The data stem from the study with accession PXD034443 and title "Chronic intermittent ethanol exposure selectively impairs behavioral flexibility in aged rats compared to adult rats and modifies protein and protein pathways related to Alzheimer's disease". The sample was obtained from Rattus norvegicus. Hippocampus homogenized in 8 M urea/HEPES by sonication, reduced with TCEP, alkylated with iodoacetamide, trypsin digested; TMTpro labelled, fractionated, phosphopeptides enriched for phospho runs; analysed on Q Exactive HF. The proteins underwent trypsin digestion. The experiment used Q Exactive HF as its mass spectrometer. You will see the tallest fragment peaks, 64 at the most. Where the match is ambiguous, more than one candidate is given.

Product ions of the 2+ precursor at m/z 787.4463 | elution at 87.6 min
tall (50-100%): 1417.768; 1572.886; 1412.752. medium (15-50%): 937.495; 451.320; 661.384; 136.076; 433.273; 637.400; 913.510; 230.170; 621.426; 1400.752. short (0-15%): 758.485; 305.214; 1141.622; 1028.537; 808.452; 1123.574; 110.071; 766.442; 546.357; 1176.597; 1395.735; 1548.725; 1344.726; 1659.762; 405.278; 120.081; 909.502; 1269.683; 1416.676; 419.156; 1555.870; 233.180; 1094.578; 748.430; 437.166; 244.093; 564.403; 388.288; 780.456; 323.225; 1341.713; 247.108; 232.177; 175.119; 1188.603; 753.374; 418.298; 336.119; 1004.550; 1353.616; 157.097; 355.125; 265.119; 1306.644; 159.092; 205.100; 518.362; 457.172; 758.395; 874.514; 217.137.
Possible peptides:
1) (tmtpro)-QLDFEWK(tmtpro) (0.99)
Elemental formula: C62[13C]14H114N12[15N]4O19; Theoretical neutral mass: 1572.8797 Da; Intensity explained: 37%; Bonds covered: 6 of 6; Precursor neutral mass: 1572.878 Da; Order not fixed by the main ion series: none
Interpreted peaks:
m/z 451.320: y1 +K(tmtpro)
m/z 637.400: y2 +W
m/z 766.442: y3 +E
m/z 913.510: y4 +F
m/z 1028.537: y5 +D
m/z 1141.622: y6 +L
m/z 433.273: b1 +(tmtpro)-Q
m/z 546.357: b2 +L
m/z 661.384: b3 +D
m/z 808.452: b4 +F
m/z 937.495: b5 +E
m/z 1123.574: b6 +W
m/z 748.430: y3-H2O
m/z 405.278: a1
m/z 518.362: a2
m/z 780.456: a4
m/z 909.502: a5
m/z 120.081: imm. F
m/z 159.092: imm. W
m/z 305.214: whole tag